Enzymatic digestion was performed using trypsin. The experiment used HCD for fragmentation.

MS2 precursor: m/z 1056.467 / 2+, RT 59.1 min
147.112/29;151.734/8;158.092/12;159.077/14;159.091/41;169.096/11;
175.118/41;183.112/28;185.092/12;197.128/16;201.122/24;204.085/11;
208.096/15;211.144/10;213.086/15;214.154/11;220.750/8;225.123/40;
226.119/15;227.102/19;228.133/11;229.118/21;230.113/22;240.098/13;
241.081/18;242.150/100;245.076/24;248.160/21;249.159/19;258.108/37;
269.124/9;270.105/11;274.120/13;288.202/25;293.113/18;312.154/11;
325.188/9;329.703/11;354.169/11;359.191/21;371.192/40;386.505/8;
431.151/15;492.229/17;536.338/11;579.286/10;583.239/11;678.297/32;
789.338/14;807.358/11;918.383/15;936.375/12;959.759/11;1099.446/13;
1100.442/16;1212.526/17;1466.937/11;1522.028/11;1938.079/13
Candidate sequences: {"LQEVEDWLYEEGEDETK": "high, 99%"}
Elemental formula: C92H134N20O37 | Monoisotopic mass: 2110.9219 Da | Share of listed intensity explained: 38% | Bonds covered: 9 of 16
Identified fragments:
147.112/29 (y1);151.734/8 (?);158.092/12 (?);159.077/14 (?);159.091/41 (imm(W));169.096/11 (?);
175.118/41 (?);183.112/28 (?);185.092/12 (?);197.128/16 (?);201.122/24 (?);204.085/11 (?);
208.096/15 (?);211.144/10 (?);213.086/15 (?);214.154/11 (a2);220.750/8 (?);225.123/40 (b2-NH3);
226.119/15 (?);227.102/19 (?);228.133/11 (?);229.118/21 (?);230.113/22 (?);240.098/13 (?);
241.081/18 (?);242.150/100 (b2);245.076/24 (?);248.160/21 (y2);249.159/19 (?);258.108/37 (?);
269.124/9 (?);270.105/11 (?);274.120/13 (?);288.202/25 (?);293.113/18 (?);312.154/11 (?);
325.188/9 (?);329.703/11 (?);354.169/11 (b3-NH3);359.191/21 (y3-H2O);371.192/40 (b3);386.505/8 (?);
431.151/15 (?);492.229/17 (y4);536.338/11 (?);579.286/10 (?);583.239/11 (?);678.297/32 (y6);
789.338/14 (?);807.358/11 (?);918.383/15 (?);936.375/12 (y8);959.759/11 (?);1099.446/13 (y9);
1100.442/16 (y9 iso1);1212.526/17 (y10);1466.937/11 (?);1522.028/11 (?);1938.079/13 (?)